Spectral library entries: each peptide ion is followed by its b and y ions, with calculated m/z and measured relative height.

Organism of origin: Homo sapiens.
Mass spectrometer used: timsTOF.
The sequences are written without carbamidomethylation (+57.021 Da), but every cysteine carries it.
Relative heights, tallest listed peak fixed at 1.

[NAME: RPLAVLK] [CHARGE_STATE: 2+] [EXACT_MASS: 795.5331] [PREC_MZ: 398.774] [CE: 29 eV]
m/z (Th)	Int.	Annotation
260.1969	0.223	y2
367.2452	0.441	b3
438.2823	0.802	b4
537.3508	1.000	b5
640.4392	0.292	y6
650.4348	0.223	b6
//

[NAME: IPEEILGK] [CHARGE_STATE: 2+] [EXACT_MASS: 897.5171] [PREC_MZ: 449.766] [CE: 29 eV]
m/z (Th)	Int.	Annotation
204.1343	0.084	y2
317.2183	0.060	y3
340.1867	0.178	b3
430.3024	0.107	y4
469.2293	1.000	b4
559.3450	0.113	y5
582.3134	0.495	b5
695.3974	0.114	b6
//

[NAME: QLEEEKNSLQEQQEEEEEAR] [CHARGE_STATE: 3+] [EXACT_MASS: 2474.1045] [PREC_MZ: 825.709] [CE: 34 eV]
m/z (Th)	Int.	Annotation
242.1499	0.981	b2
375.1987	0.626	y3
504.2412	0.206	y4
510.2174	0.691	y8++
633.2839	0.636	y5
728.8494	0.580	b12++
762.3264	0.533	y6
857.4000	0.991	b14++
891.3690	0.804	y7
958.4476	0.467	b8
986.4425	0.682	b16++
1019.4276	0.336	y8
1052.9669	0.701	y17++
1071.5317	0.374	b9
1117.4882	1.000	y18++
1147.4862	0.393	y9
1174.0303	0.523	y19++
//

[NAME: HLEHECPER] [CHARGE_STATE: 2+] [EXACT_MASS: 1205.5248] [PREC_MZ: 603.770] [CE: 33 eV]
m/z (Th)	Int.	Annotation
380.1928	1.000	b3
517.2518	0.917	b4
561.2449	0.548	y4
646.2944	0.738	b5
690.2875	0.607	y5
827.3464	0.917	y6
903.3777	0.655	b7
956.3890	0.798	y7
1069.4731	0.810	y8
//

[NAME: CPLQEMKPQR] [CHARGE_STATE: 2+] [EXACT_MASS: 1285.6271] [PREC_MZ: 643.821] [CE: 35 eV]
m/z (Th)	Int.	Annotation
400.2303	1.000	y3
499.2333	0.494	b4
528.3253	0.524	y4
628.2759	0.337	b5
659.3657	0.307	y5
759.3164	0.380	b6
788.4083	0.832	y6
916.4669	0.289	y7
984.4641	0.422	b8
1029.5510	0.175	y8
1126.6038	0.355	y9
//

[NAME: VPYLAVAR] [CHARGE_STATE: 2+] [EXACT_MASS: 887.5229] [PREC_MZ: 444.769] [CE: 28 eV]
m/z (Th)	Int.	Annotation
345.2245	0.213	y3
416.2616	0.445	y4
529.3456	1.000	y5
692.4090	0.626	y6
714.4185	0.271	b7
789.4617	0.290	y7
//

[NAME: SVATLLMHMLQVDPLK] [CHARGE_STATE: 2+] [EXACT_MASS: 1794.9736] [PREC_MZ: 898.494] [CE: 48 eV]
m/z (Th)	Int.	Annotation
258.1448	0.294	b3
357.2496	0.588	y3
472.2766	1.000	y4
571.3450	0.521	y5
943.5281	0.361	y8
1211.6276	0.235	y10
//

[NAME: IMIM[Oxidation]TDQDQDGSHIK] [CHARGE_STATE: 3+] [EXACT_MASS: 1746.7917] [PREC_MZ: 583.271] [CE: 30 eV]
m/z (Th)	Int.	Annotation
245.1318	0.205	b2
328.6718	0.841	y6++
505.2513	0.420	b4
541.3093	0.818	y5
606.2990	0.568	b5
622.2811	1.000	y11++
656.3362	0.511	y6
695.7988	0.273	y12++
752.3408	0.920	y13++
784.3948	0.886	y7
899.4218	0.625	y8
1142.5072	0.659	y10
1243.5549	0.261	y11
//